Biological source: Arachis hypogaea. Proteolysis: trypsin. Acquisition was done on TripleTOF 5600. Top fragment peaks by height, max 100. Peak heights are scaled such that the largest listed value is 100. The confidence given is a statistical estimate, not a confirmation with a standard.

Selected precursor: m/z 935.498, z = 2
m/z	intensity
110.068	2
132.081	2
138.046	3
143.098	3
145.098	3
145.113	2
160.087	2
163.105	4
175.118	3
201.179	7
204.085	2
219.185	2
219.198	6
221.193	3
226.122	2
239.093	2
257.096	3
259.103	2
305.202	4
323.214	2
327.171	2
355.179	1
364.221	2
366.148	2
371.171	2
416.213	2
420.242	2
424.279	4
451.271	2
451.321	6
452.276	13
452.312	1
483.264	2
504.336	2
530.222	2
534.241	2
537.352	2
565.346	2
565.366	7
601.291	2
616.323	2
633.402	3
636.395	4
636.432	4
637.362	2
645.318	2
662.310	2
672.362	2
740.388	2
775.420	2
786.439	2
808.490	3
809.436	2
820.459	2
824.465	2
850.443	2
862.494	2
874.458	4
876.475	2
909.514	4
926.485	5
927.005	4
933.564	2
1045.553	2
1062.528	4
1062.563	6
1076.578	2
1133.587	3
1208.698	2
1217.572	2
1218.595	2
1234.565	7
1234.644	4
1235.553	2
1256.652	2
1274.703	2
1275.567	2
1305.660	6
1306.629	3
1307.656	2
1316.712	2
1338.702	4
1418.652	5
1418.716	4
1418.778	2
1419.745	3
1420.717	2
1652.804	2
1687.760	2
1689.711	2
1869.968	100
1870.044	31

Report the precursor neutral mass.
(m/z − 1.00728) × 2 = 1868.981 Da.

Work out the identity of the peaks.
175.118 -> y1 | 534.241 -> y4 | 662.310 -> y5 | 874.458 -> y7 | 1062.528 -> y9 | 1234.565 -> y11 | 1418.716 -> y13 | 452.276 -> b1 | 565.366 -> b2 | 636.395 -> b3 | 909.514 -> b6 | 1208.698 -> b9 | 1217.572 -> y11-NH3 | 424.279 -> a1 | 926.485 -> precursor-H2O++ | 1869.968 -> precursor

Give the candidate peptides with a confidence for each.
[iTRAQ8plex]-FLAGDTSVLQNMNR
ID confidence: almost certain, 99%

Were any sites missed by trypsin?
None were missed.

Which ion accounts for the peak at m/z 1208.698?
m/z 1208.698 is labelled b9, which refers to the first 9 residues (FLAGDTSVL), charge 1+.

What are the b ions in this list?
b1, b2, b3, b6 and b9.